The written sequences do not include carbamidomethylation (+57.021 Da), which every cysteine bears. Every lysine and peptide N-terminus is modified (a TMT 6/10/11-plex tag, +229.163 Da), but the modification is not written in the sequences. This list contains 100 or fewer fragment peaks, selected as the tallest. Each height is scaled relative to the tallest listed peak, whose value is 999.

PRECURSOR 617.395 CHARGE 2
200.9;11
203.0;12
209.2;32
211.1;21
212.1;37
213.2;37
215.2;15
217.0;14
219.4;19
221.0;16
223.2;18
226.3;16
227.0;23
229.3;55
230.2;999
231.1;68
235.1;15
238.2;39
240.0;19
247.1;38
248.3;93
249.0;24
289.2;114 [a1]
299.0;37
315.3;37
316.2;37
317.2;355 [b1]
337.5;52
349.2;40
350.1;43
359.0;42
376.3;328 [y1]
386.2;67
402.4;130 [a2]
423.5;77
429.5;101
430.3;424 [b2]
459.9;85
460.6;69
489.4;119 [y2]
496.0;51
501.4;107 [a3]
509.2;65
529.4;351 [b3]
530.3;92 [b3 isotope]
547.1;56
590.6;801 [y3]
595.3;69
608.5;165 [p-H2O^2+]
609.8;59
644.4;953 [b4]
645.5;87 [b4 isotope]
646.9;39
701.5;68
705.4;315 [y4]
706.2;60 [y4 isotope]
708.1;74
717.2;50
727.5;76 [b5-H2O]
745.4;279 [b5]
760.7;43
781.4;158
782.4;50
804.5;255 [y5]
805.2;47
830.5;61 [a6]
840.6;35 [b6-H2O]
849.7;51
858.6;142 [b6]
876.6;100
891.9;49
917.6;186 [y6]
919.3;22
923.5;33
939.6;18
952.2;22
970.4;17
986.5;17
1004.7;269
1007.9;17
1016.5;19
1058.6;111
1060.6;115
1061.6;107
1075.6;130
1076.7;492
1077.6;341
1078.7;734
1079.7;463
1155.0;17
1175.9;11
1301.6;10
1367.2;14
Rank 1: SLVDTLK
Posterior probability: 98%
Elemental formula: C50[13C]8H102N10[15N]2O16
Calculated monoisotopic mass: 1232.7746 Da
Order taken from the database: none

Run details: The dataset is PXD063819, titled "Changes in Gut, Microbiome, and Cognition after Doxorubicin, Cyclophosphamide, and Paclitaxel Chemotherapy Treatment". Source species: Mus musculus. The protease used was trypsin. For these measurements the instrument was Orbitrap Eclipse. Expect fragment mass errors of up to 0.5 m/z.